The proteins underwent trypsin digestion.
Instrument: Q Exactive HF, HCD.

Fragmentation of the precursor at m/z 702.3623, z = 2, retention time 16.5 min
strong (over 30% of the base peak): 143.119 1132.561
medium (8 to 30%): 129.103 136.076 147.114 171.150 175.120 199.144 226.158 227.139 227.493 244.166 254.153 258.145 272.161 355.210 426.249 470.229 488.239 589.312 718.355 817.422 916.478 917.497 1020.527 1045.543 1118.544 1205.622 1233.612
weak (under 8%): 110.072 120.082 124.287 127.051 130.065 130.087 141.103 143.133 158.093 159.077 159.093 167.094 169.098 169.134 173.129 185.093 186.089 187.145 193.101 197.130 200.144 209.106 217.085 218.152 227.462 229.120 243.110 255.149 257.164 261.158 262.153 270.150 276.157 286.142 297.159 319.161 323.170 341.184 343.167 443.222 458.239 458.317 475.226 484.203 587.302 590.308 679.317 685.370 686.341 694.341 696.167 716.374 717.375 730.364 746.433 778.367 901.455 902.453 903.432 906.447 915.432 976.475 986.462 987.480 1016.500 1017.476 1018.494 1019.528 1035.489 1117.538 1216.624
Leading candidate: [+57.0215]-ITSEVVEYAHAK, high
Formula: C62H98N16O21; Theoretical neutral mass: 1402.7092 Da; Precursor error: +0.6 ppm; Share of listed intensity explained: 54%; Backbone bonds with an ion: 11 of 11; Observed mass: 1402.710 Da; Residues whose order the peaks leave open: none
Assigned peaks: {"imm(H)": 110.072, "y1-H2O": 129.103, "y1-NH3": 130.087, "imm(Y)": 136.076, "a1": 143.119, "y1": 147.114, "internal VV-CO": 171.150, "internal VV": 199.144, "internal AH": 209.106, "internal SE": 217.085, "y2": 218.152, "internal EV": 229.120, "a2": 244.166, "b2-H2O": 254.153, "b2": 272.161, "b3-H2O": 341.184, "y3": 355.210, "y4": 426.249, "b4-H2O": 470.229, "b4": 488.239, "b5": 587.302, "y5": 589.312, "y6": 718.355, "y7": 817.422, "y8": 916.478, "y9": 1045.543, "y10": 1132.561, "y11": 1233.612}